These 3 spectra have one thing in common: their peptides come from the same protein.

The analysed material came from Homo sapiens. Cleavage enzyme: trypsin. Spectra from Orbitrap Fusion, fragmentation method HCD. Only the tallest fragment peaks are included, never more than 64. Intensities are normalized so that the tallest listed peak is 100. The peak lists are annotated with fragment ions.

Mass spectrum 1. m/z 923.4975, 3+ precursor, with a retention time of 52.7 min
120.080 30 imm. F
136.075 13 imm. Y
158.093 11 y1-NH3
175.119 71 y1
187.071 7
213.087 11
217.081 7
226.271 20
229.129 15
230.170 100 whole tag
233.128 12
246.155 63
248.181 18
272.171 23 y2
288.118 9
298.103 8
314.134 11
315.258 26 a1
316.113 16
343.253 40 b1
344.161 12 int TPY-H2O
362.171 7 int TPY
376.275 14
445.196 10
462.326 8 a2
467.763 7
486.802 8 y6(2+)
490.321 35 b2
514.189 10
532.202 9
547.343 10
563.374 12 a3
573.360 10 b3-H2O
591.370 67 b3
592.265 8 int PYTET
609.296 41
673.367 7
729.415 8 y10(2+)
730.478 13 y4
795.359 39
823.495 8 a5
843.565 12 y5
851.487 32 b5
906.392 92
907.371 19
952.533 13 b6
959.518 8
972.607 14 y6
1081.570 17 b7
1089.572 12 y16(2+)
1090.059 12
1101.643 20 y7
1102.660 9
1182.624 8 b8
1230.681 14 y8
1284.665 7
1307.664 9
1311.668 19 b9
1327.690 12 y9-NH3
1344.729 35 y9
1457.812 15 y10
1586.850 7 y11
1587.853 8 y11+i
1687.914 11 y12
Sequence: (+229.16)-LFTPYTETEINEEELTK(+229.16)PR
Certainty: 99%
Lower-ranked matches: none close

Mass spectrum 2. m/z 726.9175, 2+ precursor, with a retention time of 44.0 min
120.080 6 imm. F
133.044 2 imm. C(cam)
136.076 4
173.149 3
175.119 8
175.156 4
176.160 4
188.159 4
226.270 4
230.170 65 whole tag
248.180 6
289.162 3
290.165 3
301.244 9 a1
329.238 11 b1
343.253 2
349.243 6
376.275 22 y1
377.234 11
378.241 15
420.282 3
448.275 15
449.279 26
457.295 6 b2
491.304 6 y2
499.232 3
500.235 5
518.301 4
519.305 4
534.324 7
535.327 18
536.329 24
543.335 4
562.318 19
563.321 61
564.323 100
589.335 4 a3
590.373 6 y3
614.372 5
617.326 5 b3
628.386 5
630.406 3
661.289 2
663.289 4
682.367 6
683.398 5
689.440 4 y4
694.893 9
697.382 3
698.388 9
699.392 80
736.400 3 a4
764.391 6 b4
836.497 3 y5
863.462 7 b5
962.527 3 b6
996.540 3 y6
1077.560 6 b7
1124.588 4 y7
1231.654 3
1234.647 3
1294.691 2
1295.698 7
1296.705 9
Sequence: (+229.16)-VQC(+57.02)FVVDK(+229.16)
Certainty: 99%
Lower-ranked matches: none close

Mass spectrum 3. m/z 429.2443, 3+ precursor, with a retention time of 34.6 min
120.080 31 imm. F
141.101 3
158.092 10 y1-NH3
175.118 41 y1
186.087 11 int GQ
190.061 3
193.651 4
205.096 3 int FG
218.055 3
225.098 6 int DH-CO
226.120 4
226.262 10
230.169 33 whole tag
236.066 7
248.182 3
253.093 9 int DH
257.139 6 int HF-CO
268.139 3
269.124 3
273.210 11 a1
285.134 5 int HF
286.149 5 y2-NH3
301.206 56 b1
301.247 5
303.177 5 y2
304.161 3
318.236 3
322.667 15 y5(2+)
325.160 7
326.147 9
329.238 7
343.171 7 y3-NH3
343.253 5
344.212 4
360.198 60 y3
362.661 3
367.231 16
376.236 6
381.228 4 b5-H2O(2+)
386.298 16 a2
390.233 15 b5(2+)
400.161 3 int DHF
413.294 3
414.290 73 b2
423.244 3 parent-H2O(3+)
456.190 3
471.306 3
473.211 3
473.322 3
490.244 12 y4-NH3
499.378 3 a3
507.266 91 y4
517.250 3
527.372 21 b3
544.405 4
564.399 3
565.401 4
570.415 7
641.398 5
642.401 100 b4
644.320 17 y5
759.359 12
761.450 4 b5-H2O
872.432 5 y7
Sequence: (+229.16)-AIIDHFGQR
Certainty: 99%
Lower-ranked matches: none close

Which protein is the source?
Rab proteins geranylgeranyltransferase component A 2 (CHML, P26374).

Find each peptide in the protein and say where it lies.
VQCFVVDK (406-413), AIIDHFGQR (420-428), LFTPYTETEINEEELTKPR (529-547).

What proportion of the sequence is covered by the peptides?
The sequence coverage is 36 of 656 residues, equal to 5%.